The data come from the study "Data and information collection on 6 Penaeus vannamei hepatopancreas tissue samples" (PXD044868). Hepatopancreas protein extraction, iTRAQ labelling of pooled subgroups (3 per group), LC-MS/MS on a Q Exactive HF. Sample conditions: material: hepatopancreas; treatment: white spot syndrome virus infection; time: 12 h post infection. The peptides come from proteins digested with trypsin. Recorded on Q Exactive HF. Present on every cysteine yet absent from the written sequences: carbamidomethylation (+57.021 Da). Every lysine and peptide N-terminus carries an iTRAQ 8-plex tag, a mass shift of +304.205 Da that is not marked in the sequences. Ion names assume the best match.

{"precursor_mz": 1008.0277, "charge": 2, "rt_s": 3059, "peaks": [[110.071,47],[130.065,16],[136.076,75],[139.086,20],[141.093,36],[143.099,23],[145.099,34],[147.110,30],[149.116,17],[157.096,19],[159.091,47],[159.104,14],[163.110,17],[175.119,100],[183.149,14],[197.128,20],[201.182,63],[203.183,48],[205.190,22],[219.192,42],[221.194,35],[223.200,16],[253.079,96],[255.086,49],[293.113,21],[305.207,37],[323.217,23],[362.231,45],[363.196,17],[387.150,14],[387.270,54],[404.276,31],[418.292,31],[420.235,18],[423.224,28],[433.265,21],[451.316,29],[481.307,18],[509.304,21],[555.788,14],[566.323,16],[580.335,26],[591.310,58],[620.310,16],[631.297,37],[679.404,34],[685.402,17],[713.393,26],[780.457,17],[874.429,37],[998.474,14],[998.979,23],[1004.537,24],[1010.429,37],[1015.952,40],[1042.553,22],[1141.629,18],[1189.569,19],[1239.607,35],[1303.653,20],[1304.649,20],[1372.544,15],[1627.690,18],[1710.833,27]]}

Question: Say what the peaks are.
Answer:
175.119	y1+
362.231	b1+
363.196	y3+
481.307	a2+
509.304	b2+
566.323	b3+
591.310	y5+
685.402	a4+
713.393	b4+
874.429	y8+
1042.553	b7+
1141.629	b8+
1189.569	y11+

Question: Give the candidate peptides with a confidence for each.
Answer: GFGFISEVPADVESTR
ID confidence: 99%